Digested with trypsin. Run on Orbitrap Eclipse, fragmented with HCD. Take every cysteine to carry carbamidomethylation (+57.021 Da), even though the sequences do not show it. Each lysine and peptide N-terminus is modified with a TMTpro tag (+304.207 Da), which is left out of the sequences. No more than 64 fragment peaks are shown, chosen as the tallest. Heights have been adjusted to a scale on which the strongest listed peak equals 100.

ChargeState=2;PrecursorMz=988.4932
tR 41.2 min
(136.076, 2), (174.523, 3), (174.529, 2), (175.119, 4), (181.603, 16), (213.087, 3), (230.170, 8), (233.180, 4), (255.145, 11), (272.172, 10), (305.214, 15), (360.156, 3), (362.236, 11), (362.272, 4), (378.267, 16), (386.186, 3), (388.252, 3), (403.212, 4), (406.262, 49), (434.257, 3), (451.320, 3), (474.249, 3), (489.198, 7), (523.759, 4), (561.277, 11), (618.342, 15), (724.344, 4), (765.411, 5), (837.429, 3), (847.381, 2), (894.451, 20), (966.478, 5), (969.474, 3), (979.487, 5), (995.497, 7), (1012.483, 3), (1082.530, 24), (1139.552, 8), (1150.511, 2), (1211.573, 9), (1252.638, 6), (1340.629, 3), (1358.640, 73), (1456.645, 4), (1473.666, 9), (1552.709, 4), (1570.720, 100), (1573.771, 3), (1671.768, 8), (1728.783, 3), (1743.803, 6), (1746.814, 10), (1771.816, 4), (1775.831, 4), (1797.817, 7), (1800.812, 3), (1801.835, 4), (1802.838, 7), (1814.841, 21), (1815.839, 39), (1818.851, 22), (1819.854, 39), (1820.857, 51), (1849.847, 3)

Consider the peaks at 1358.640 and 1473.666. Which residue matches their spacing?
Delta = 115.026; match: aspartate (D) (residue mass 115.027).

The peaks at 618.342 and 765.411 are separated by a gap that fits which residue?
A residue mass of 147.068, that of phenylalanine (F), matches the observed gap of 147.069.

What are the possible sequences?
TPDFESTGLYSAMPR
Conf.: high, 99%
Close rivals: -

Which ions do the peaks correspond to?
136.076 → imm(Y)
175.119 → y1
213.087 → internal-PD
255.145 → y2-NH3
272.172 → y2
305.214 → whole tag
360.156 → internal-PDF
378.267 → a1
386.186 → y3-NH3
403.212 → y3
406.262 → b1
474.249 → y4
489.198 → internal-PDFE
561.277 → y5
618.342 → b3
724.344 → y6
765.411 → b4
837.429 → y7
894.451 → b5
979.487 → precursor-H2O^2+
995.497 → y9
1082.530 → b7
1139.552 → b8
1211.573 → y11
1252.638 → b9
1340.629 → y12-H2O
1358.640 → y12
1456.645 → y13-NH3
1473.666 → y13
1552.709 → y14-H2O
1570.720 → y14
1573.771 → b12

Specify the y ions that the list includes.
y1, y2, y3, y4, y5, y6, y7, y9, y11, y12, y13 and y14.